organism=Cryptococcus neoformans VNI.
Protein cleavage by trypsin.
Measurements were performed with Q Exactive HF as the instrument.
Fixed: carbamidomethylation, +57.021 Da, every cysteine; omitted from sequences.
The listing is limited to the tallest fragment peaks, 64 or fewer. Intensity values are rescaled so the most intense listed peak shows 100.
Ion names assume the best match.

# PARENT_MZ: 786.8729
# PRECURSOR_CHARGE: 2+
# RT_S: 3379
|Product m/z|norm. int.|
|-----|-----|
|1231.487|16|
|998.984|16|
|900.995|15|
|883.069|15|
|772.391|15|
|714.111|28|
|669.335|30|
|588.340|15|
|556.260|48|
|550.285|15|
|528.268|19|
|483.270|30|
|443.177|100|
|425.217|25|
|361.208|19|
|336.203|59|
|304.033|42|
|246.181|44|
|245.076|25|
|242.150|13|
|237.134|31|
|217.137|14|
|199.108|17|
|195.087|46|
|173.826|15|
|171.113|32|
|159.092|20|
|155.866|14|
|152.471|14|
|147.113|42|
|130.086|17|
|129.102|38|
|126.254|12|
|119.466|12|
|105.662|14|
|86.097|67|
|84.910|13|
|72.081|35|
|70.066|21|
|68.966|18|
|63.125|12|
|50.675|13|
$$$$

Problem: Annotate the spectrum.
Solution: 147.11: y1+, 246.18: y2+, 361.21: y3+, 588.34: y5+, 199.11: b2+, 443.18: b4+, 556.26: b5+, 129.10: y1-H2O+, 130.09: y1-NH3+, 171.11: a2+, 528.27: a5+, 245.08: int. DE, 70.07: immonium P, 72.08: immonium V, 86.10: immonium L/I

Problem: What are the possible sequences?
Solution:
1. TPDEIDEANNIDVK | 0.98

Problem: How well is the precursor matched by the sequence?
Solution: The error is -0.2 ppm, given a calculated m/z of 786.8730.

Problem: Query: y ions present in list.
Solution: y1, y2, y3 and y5.

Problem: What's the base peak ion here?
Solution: The ion observed at m/z 443.177 is b4+. It represents the first 4 residues (TPDE), charge 1+.

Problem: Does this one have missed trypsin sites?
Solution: Missed cleavages: none.